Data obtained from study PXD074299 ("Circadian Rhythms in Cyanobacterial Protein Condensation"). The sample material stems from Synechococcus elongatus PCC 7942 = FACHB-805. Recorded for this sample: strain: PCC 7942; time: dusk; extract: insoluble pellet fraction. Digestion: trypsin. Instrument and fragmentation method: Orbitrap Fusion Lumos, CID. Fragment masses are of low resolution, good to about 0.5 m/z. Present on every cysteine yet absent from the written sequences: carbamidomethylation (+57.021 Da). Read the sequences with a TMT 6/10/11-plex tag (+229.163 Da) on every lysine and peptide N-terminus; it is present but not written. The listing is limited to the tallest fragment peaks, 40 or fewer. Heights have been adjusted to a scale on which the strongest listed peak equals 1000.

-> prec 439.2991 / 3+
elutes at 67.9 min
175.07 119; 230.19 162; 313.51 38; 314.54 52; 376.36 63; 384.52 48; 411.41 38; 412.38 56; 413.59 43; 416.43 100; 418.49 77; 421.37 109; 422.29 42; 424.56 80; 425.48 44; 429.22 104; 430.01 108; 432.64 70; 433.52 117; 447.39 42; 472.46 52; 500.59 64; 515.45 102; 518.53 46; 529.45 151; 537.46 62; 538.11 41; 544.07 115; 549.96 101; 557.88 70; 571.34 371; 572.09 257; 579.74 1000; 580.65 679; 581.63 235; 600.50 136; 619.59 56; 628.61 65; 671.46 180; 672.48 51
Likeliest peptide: SVLAALKR [firm, 99%]
Chemical formula: C54[13C]8H112N14[15N]2O14
Backbone bonds with an ion: 6 of 7
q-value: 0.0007
Measured neutral mass: 1314.875 Da
Order not fixed by the main ion series: L6-K7
Ions assigned:
y1: 175.07
b2: 416.43
precursor-H2O+++: 433.52
y7++: 500.59
y2-NH3: 515.45
b3: 529.45
b7++: 571.34
b4: 600.50
y3-NH3: 628.61
b5: 671.46
b5 iso1: 672.48